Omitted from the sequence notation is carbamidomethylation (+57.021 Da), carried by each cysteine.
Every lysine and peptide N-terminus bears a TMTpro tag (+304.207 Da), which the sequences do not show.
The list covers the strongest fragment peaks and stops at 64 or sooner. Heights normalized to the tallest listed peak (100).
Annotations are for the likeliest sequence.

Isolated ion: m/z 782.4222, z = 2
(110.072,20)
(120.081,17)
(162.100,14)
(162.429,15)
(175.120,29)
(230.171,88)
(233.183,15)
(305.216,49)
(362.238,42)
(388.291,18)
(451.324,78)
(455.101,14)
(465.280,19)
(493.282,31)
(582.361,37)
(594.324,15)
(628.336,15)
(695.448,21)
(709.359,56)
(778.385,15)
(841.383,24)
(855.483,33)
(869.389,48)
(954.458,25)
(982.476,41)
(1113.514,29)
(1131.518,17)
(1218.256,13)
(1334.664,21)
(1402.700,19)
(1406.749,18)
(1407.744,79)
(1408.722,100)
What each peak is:
intact tag 305.22
b1+ 362.24
y1+ 451.32
a2+ 465.28
b2+ 493.28
y2+ 582.36
b3+ 594.32
y3+ 695.45
b4+ 709.36
y4+ 855.48
b5+ 869.39
b6+ 982.48
b7+ 1113.51
Proposed sequence: GMTDCLMK (prob. 90%)
Modifications: only the fixed ones
Share of listed intensity explained: 46%
From protein: Mitochondrial glutamate carrier 2 (Slc25a18, Q9DB41)

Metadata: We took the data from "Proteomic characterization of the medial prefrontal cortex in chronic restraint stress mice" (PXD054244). The sample analysed here came from Mus musculus. Experimental condition: material: medial prefrontal cortex. Digestion: trypsin. Spectra were acquired on Orbitrap Fusion Lumos.